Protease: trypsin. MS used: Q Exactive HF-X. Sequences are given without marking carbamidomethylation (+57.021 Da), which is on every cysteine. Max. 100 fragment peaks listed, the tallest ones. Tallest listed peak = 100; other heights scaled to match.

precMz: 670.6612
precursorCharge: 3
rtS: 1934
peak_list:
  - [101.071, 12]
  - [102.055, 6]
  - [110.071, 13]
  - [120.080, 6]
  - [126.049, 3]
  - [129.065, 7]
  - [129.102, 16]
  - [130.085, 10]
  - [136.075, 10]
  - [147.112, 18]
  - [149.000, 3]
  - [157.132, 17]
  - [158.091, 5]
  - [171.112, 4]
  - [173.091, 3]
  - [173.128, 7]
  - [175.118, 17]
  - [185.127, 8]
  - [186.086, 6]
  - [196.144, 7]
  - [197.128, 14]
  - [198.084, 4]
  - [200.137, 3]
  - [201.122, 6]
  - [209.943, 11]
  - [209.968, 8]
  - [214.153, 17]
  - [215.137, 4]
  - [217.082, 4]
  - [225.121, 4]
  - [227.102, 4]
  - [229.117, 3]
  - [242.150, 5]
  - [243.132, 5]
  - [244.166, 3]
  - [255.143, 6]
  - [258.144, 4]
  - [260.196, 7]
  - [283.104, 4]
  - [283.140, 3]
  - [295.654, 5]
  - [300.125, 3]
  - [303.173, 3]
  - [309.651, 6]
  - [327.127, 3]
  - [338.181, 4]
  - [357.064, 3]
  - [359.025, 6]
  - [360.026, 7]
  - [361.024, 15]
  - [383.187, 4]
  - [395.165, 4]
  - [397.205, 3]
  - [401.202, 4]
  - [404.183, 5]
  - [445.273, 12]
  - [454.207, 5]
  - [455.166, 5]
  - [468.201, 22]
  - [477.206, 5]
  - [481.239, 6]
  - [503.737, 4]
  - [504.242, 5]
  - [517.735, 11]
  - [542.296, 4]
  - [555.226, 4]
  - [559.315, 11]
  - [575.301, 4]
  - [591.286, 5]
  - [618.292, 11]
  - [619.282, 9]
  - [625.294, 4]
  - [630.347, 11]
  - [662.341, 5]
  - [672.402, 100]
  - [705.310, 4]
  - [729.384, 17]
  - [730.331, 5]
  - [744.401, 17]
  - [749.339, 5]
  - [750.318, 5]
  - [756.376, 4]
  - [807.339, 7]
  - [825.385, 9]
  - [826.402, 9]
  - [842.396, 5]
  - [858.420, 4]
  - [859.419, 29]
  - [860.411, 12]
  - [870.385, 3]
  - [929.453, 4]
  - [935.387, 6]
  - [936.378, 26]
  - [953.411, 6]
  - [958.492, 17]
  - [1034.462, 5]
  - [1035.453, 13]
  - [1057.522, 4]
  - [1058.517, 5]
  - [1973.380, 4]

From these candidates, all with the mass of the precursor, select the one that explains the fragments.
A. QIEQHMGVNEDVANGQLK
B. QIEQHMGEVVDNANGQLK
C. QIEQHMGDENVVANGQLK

B, which is QIEQHMGEVVDNANGQLK.

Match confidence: confident, 99%
Annotation:
- y(8), 859.419
- b(8)-NH3, 936.378
- b(8)-H2O++, 468.201
- y(1), 147.112
- y(7), 744.401
- y(9), 958.492
- a(2), 214.153
- y(1)-H2O, 129.102
- b(9)-NH3, 1035.453
- Imm-H, 110.071
- y(4), 445.273
- a(1), 101.071
- y(5), 559.315
- b(9)-H2O++, 517.735
- y(6), 630.347
- b(5)-H2O, 618.292
- y(1)-NH3, 130.085
- b(5)-NH3, 619.282
- b(7)-NH3, 807.339
- y(2), 260.196
- int NA, 186.086
- int EV-CO, 201.122
- b(5)-H2O++, 309.651
- Imm-E, 102.055
- b(8)-H2O, 935.387
- b(8), 953.411
- b(4)-H2O, 481.239
- b(6)-H2O, 749.339
- int HMGE, 455.166
- y(8)-NH3, 842.396
- int IE, 243.132
- b(9)-H2O, 1034.462
- b(2), 242.150
- b(8)++, 477.206
- b(6)-NH3, 750.318
- int NA-CO, 158.091
- int IE-CO, 215.137
- int EQH, 395.165
- b(2)-NH3, 225.121
- y(14)++, 756.376
- y(5)-NH3, 542.296
- int EV, 229.117